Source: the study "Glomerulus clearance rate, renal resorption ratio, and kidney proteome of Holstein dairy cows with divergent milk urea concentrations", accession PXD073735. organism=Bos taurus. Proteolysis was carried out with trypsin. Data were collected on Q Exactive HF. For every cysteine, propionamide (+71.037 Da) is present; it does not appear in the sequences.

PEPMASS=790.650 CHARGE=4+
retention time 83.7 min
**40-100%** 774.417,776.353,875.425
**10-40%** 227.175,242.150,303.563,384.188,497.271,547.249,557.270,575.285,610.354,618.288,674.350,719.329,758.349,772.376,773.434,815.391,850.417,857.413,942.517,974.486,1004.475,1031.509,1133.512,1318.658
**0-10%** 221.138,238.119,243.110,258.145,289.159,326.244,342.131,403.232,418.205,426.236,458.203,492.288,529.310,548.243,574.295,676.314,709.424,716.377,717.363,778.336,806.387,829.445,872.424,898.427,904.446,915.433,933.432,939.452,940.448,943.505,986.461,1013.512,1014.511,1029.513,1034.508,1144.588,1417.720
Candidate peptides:
1) SGLAM(ox)VVN(deam)GSAEPSAQLLVSSIGVVGTAEENR: very likely
Formula: C132H223N37O50S; Theoretical neutral mass: 3158.5765 Da; Matched intensity: 63%; Cleavages seen: 18 of 31
Fragment assignments:
mz,ion
227.175,internal-LL
242.150,internal-QL
258.145,b3
289.159,y2
326.244,internal-LLV
384.188,internal-PSAQ
418.205,y3
458.203,b5-H2O
497.271,internal-PSAQL
547.249,y4
557.270,b6-H2O
575.285,b6
610.354,b7-CH4SO
618.288,y5
674.350,b7
719.329,y6
758.349,y7-H2O
776.353,y7
857.413,y8-H2O
875.425,y8
915.433,b10-H2O
933.432,b10
974.486,y9
986.461,b11-H2O
1004.475,b11
1013.512,y10-H2O
1014.511,y10-H2O M+1
1031.509,y10
1133.512,b12
1144.588,y11
1318.658,y13
1417.720,y14